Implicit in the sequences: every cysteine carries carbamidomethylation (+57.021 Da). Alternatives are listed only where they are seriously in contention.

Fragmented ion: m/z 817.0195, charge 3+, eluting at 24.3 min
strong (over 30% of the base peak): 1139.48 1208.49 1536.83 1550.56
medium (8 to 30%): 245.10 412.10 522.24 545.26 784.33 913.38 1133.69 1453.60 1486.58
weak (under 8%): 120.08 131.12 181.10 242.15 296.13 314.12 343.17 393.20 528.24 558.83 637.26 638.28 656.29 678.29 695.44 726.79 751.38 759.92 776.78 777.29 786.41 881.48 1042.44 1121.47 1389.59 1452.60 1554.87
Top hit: LQTTDNLLPM[Oxidation]S[Phospho]PEEFDEMSR
Confidence: fairly high
Also possible: none close
Modified residues: oxidation on M10 and phosphorylation on S11 | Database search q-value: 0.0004 | From protein: Signal transducer and activator of transcription 1 (Stat1, P42225) | Protein's organism: Mus musculus | Measured neutral mass: 2448.037 Da | Order not fixed by the main ion series: L1-Q2, T3-L8, P9-S11, P12-E13, E17-R20
Annotation: y10-H3PO4 at 1208.49, y9 at 1139.48, y12 at 1550.56, y7 at 913.38, y6 at 784.33, PM[Oxidation]S[Phospho] internal at 412.10, y4 at 522.24, PM[Oxidation] internal at 245.10, b6-NH3 at 656.29, y5 at 637.26, y9-H2O at 1121.47, b2 at 242.15, b8-H2O at 881.48, immonium F at 120.08

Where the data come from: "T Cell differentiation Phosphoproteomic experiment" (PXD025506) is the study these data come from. The biological material was derived from Mus musculus. Protein digestion was performed with trypsin. Acquisition was done on Q Exactive HF.